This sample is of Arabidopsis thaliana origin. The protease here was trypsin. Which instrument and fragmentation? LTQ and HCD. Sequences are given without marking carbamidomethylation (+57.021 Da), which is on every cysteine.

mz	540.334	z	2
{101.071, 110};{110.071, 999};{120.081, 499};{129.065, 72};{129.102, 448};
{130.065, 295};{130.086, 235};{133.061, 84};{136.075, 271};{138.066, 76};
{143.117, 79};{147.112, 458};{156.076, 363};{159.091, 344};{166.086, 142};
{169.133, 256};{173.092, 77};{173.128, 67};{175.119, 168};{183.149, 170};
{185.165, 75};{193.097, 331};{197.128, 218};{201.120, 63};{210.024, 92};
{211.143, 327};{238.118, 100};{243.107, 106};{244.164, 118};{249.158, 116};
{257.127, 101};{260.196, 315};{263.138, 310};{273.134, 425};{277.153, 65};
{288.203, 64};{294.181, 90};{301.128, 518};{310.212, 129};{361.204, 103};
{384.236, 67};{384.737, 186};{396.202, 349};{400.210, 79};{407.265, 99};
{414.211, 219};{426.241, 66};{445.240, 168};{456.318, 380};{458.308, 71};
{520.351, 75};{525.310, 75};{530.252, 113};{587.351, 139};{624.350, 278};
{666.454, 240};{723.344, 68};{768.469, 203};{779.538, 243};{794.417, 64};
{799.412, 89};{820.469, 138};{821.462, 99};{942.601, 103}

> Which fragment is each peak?
147.112  y1
260.196  y2
456.318  y4
666.454  y6
779.538  y7
942.601  y8
301.128  b2
414.211  b3
624.350  b5
361.204  b6 2+
820.469  b7
129.102  y1-H2O
130.086  y1-NH3
396.202  b3-H2O
273.134  a2
169.133  PV-CO internal
183.149  LP-CO internal
197.128  PV internal
211.143  LP internal
249.158  YL-CO internal
277.153  YL internal
310.212  LPV internal
407.265  PLPV internal
520.351  PLPVI internal
110.071  immonium H
136.075  immonium Y

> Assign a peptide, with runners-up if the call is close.
HYLPLPVIK, confident

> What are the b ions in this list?
b2, b3, b5, b6 and b7.

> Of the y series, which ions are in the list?
y1, y2, y4, y6, y7 and y8.

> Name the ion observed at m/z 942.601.
Assignment for m/z 942.601: y8, i.e. the last 8 residues (YLPLPVIK), charge 1+.